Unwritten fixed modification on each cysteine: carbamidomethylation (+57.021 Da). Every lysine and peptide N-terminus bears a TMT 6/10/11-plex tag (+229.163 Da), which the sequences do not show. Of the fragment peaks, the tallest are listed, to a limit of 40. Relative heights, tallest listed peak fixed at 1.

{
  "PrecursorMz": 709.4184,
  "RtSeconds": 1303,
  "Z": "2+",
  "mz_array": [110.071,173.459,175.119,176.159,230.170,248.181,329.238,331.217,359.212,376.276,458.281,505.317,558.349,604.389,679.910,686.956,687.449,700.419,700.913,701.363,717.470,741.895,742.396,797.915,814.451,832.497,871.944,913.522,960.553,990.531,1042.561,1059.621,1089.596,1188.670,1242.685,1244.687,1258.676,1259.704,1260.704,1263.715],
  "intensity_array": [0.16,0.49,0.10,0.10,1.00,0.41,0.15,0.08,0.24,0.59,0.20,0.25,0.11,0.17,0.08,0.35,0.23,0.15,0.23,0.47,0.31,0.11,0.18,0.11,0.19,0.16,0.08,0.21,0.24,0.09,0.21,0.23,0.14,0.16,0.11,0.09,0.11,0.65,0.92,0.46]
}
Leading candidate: EVQDIVEK
Posterior probability: 0.99
Modifications: only the fixed ones | Formula: C57[13C]8H110N12[15N]2O20 | Calculated monoisotopic mass: 1416.8230 Da | Precursor error: -0.5 ppm | Intensity explained: 47% | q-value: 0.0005 | Protein: Rab5 GDP/GTP exchange factor (RABGEF1, Q9UJ41) | Residues: 448-455 | Organism: Homo sapiens | Neutral mass: 1416.822 Da | Residues the ladder does not order: none
Peak assignments: 230.170 whole tag; 376.276 y(1); 701.363 b(4); 717.470 y(4); 505.317 y(2); 960.553 y(6); 359.212 b(1); 1059.621 y(7); 1042.561 b(7); 913.522 b(6); 458.281 b(2); 814.451 b(5); 604.389 y(3); 832.497 y(5); 700.419 precursor-H2O++; 558.349 a(3); 331.217 a(1)

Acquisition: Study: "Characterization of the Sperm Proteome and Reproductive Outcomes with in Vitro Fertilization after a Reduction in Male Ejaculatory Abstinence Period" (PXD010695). Organism: Homo sapiens. The sample: material: sperm from semen; clinical group: normal. Peptides were generated by digestion with trypsin. Note that the data were acquired on Orbitrap Fusion with HCD fragmentation.